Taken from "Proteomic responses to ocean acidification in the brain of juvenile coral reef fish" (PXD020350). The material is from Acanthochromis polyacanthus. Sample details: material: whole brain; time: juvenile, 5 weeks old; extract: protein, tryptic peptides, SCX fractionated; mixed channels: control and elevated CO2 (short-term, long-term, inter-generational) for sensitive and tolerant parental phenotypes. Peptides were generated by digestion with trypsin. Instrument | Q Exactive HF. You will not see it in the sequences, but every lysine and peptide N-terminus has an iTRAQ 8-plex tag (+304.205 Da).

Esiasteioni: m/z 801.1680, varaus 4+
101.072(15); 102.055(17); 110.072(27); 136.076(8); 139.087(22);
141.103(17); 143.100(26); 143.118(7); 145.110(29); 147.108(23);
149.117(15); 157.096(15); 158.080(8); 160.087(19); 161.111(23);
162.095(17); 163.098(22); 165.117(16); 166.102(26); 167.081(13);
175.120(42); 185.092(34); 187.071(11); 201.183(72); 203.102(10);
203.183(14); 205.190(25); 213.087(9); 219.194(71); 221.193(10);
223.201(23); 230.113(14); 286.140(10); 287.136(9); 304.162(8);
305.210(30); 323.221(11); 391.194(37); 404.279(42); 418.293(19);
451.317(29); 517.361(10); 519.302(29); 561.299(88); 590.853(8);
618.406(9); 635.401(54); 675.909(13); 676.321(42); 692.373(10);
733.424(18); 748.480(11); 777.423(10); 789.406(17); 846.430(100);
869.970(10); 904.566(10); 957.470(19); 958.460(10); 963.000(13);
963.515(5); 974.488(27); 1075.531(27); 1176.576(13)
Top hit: VDKGTAGLN[Deamidated]GTDGETTTQGLDGLSER
Confidence in the match: high, 95%
Other contenders: none in contention
Mods: deamidation on N9
Molecular formula: C118[13C]14H221N37[15N]2O52
Precursor mass error: +5.3 ppm
Intensity explained: 45%
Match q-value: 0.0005
Precursor neutral mass: 3200.643 Da
Fragment annotation:
101.072(15) = imm. Q; 102.055(17) = imm. E; 110.072(27) = ?; 136.076(8) = ?; 139.087(22) = ?;
141.103(17) = ?; 143.100(26) = ?; 143.118(7) = ?; 145.110(29) = ?; 147.108(23) = ?;
149.117(15) = ?; 157.096(15) = ?; 158.080(8) = ?; 160.087(19) = ?; 161.111(23) = ?;
162.095(17) = ?; 163.098(22) = ?; 165.117(16) = ?; 166.102(26) = ?; 167.081(13) = ?;
175.120(42) = y1; 185.092(34) = ?; 187.071(11) = ?; 201.183(72) = ?; 203.102(10) = ?;
203.183(14) = ?; 205.190(25) = ?; 213.087(9) = ?; 219.194(71) = ?; 221.193(10) = ?;
223.201(23) = ?; 230.113(14) = int. GTA; 286.140(10) = int. GLN[Deamidated]; 287.136(9) = y2-NH3; 304.162(8) = y2;
305.210(30) = tag ion; 323.221(11) = ?; 391.194(37) = y3; 404.279(42) = b1; 418.293(19) = ?;
451.317(29) = ?; 517.361(10) = ?; 519.302(29) = b2; 561.299(88) = y5; 590.853(8) = b6++;
618.406(9) = ?; 635.401(54) = ?; 675.909(13) = b8++; 676.321(42) = y6; 692.373(10) = ?;
733.424(18) = b9++; 748.480(11) = ?; 777.423(10) = ?; 789.406(17) = y7; 846.430(100) = y8;
869.970(10) = b12++; 904.566(10) = ?; 957.470(19) = y9-NH3; 958.460(10) = ?; 963.000(13) = b14++;
963.515(5) = ?; 974.488(27) = y9; 1075.531(27) = y10; 1176.576(13) = y11